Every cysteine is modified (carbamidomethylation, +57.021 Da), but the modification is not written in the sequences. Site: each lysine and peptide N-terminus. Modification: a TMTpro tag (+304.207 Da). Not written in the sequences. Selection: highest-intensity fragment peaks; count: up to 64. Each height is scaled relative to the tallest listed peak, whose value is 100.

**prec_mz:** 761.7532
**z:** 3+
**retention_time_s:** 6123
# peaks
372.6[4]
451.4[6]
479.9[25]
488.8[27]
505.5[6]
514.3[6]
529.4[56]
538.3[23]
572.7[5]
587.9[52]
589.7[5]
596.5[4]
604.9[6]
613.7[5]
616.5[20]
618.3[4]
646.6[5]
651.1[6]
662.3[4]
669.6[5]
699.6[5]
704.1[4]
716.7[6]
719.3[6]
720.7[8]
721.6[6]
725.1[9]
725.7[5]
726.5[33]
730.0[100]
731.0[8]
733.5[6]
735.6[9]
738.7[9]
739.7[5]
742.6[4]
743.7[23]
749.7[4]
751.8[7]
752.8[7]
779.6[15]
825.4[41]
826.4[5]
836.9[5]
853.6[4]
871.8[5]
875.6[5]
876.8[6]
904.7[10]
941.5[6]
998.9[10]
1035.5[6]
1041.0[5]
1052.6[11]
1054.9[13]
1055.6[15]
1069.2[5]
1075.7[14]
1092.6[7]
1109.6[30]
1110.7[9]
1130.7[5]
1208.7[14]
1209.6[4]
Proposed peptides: none found
Precursor neutral mass: 2282.238 Da

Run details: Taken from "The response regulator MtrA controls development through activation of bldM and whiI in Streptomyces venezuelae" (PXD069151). The biological material was derived from Streptomyces venezuelae. The study asks how the response regulator MtrA controls development in Streptomyces venezuelae, whose deletion mutant is bald on R2YE but sporulates on MYM agar. Wild-type and mtrA deletion strains were grown on MYM or R2YE (without glucose) agar and compared by TMT-multiplexed proteomics. The sample: strain: NRRL B-65442; material: mycelium from agar colonies; time: 5 days; mixed channels: wild type and mtrA deletion, each on MYM agar and R2YE agar; genome: NZ_CP018074.1. The proteins underwent trypsin digestion. Instrument = Orbitrap Eclipse; fragmentation = CID. The fragment scans are low resolution (about ±0.5 m/z).